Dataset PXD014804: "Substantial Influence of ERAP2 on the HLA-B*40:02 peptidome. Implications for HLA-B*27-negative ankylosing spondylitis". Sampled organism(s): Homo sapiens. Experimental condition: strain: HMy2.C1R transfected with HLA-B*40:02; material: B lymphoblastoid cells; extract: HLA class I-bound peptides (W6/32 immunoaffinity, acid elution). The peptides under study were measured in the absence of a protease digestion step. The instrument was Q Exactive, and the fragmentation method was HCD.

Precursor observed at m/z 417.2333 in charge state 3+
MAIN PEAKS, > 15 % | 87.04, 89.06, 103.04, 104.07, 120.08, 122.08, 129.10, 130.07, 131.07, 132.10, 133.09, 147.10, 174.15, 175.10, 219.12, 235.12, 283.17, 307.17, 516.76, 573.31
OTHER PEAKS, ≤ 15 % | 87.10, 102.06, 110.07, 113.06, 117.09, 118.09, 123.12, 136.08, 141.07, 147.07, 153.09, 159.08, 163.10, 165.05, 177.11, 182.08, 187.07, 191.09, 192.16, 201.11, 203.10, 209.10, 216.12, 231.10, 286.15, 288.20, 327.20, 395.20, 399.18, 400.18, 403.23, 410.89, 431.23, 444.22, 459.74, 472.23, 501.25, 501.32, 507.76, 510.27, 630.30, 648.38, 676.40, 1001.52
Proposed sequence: KEHPQLGAGTVL
Match confidence: 90%
Theoretical neutral mass: 1248.6826 Da
Precursor mass error: -3.6 ppm
Intensity explained: 10%
Protein: Natural cytotoxicity triggering receptor 3 (NCR3, O14931)
Measured neutral mass: 1248.678 Da
Ion assignments: {"y1": 132.10, "b3": 395.20, "b8++": 431.23, "b9++": 459.74, "b10++": 510.27, "b10-H2O": 1001.52, "Imm-E": 102.06, "Imm-H": 110.07}